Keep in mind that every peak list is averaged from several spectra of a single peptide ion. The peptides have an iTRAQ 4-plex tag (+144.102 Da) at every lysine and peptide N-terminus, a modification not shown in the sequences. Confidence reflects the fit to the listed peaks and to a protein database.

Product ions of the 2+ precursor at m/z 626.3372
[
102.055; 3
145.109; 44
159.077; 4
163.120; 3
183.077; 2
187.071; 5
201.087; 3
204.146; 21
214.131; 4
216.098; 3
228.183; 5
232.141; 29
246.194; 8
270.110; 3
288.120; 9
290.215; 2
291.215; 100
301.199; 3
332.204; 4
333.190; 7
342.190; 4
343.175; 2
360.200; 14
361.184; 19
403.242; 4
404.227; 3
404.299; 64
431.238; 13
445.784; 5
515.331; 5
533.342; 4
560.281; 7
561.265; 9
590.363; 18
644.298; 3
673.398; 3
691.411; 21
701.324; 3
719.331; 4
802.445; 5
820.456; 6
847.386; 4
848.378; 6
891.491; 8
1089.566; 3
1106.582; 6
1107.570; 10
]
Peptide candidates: {"SQ[+0.9840]AETGEIK": "firm"}
Formula: C47[13C]6H90N12[15N]2O20 | Theoretical neutral mass: 1250.6598 Da
Peak annotations:
102.055  E immonium
145.109  cleaved tag
159.077  int TG
187.071  int GE
201.087  int Q[+0.9840]A
204.146  a1
232.141  b1
270.110  int ETG-H2O
288.120  int ETG
291.215  y1
333.190  a2
343.175  b2-H2O
361.184  b2
404.227  a3
404.299  y2
515.331  y3-H2O
533.342  y3
561.265  b4
590.363  y4
644.298  b5-H2O
673.398  y5-H2O
691.411  y5
701.324  b6-H2O
719.331  b6
802.445  y6-H2O
820.456  y6
848.378  b7
891.491  y7

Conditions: The sample under study is from Arabidopsis thaliana. Precursor fragmentation: HCD.